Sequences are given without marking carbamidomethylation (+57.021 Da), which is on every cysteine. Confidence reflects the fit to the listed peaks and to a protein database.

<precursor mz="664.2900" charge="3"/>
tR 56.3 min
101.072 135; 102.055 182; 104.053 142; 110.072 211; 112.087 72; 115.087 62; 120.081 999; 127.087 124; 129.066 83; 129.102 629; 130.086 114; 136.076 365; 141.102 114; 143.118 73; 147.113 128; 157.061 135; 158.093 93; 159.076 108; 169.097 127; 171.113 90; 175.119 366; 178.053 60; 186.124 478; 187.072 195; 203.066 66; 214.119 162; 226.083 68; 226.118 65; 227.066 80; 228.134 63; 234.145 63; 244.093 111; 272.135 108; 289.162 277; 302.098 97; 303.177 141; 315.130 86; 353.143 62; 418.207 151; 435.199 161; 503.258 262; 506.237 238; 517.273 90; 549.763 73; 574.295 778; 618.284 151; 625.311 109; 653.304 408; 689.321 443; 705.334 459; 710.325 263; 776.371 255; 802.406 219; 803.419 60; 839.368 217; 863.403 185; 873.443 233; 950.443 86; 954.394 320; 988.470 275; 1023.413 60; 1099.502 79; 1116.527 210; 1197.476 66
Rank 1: RYDAFGEDSSSAMGVENR (confidence 0.99)
Chemical formula: C81H123N25O32S
Calculated monoisotopic mass: 1989.8487 Da
Mass error: -0.2 ppm
Protein match: Nucleolar protein 58 (NOP58, Q9Y2X3)
Residues whose order the peaks leave open: R1-D3
Identified fragments: 175.119 y1, 289.162 y2, 418.207 y3, 517.273 y4, 574.295 y5, 705.334 y6, 776.371 y7, 863.403 y8, 950.443 y9, 435.199 b3, 506.237 b4, 653.304 b5, 710.325 b6, 839.368 b7, 954.394 b8, 158.093 y1-NH3, 272.135 y2-NH3, 1023.413 b9-H2O, 1197.476 b11-H2O, 625.311 a5, 159.076 internal-SA, 187.072 internal-DA, 203.066 internal-DS, 226.083 internal-EN-H2O, 244.093 internal-EN, 302.098 internal-GED, 102.055 immonium E, 104.053 immonium M, 112.087 immonium R-NH3, 120.081 immonium F, 136.076 immonium Y

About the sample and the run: Species sampled: Homo sapiens. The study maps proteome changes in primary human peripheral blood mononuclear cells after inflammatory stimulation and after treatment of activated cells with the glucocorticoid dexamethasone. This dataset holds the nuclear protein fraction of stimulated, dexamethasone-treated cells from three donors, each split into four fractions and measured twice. Sample conditions: material: peripheral blood mononuclear cells; treatment: inflammatory stimulation plus dexamethasone; extract: nuclear proteins; method: Q Exactive LC-MS/MS. Precursors were fragmented using HCD.